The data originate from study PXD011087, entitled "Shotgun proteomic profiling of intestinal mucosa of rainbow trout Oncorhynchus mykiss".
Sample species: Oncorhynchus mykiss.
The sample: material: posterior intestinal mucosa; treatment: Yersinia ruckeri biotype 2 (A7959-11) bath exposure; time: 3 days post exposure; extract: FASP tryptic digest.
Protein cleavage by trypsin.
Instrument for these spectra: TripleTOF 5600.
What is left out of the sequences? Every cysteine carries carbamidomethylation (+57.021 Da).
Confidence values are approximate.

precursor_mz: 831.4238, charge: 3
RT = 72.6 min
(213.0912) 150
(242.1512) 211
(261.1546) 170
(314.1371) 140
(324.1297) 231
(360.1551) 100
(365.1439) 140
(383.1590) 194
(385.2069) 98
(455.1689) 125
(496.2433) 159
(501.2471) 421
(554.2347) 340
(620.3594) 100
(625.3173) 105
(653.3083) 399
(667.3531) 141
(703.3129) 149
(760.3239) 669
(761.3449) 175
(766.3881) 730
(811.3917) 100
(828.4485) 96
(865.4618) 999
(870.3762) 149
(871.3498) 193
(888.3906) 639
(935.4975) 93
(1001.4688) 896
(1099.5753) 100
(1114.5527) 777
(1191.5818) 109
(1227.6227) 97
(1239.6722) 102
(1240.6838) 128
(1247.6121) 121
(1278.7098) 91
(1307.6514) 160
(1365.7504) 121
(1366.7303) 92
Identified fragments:
ion	m/z
IQ internal	242.1512
PDT internal	314.1371
b3	324.1297
b4	455.1689
y3	501.2471
b5	554.2347
a6	625.3173
b6	653.3083
y5	703.3129
y6	760.3239
b7	766.3881
b8	865.4618
y7-H2O	870.3762
y7-NH3	871.3498
y7	888.3906
y8	1001.4688
y9	1114.5527
y10	1227.6227
b12-H2O	1247.6121
Rank 1: GHEMVVLVPDTSILIQGSDYYR
ID confidence: 0.99
Calculated monoisotopic mass: 2491.2417 Da | Cleavages seen: 13 of 21 | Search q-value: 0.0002 | Protein match: glucuronosyltransferase (LOC110501343, A0A8C7UTK8) | Position in protein: 79-100 | Organism: Oncorhynchus mykiss | Measured neutral mass: 2491.250 Da | Residues whose order the peaks leave open: G1-E3, P9-S12, S18-D19, Y20-R22